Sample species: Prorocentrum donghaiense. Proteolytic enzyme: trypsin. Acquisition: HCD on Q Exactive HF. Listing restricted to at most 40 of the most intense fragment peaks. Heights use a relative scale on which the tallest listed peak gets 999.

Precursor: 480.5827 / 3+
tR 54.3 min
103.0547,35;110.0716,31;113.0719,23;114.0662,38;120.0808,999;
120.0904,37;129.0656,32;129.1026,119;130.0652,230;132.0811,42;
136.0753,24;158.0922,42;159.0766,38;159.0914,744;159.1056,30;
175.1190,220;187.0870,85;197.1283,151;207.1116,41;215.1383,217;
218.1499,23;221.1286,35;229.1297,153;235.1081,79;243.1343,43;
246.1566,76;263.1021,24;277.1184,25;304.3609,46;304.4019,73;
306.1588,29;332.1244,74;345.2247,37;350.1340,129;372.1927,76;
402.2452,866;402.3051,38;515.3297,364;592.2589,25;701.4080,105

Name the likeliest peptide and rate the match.
1. EIFSDFWLGVAR (secure)

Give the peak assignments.
immonium F (120.08); y1-NH3 (158.09); immonium W (159.09); y1 (175.12); int FS-CO (207.11); a2 (215.14); y2-NH3 (229.13); int FS (235.11); b2 (243.13); y2 (246.16); int DF (263.10); int FSD-H2O (332.12); y3 (345.22); int FSD (350.13); b3-H2O (372.19); y4 (402.25); y5 (515.33); b5 (592.26); y6 (701.41)

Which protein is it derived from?
Uncharacterized protein (PCOR1329_LOCUS11985, A0ABN9QKS6, Prorocentrum cordatum), residues 363 to 374; it is shared, with other genes numbering 2.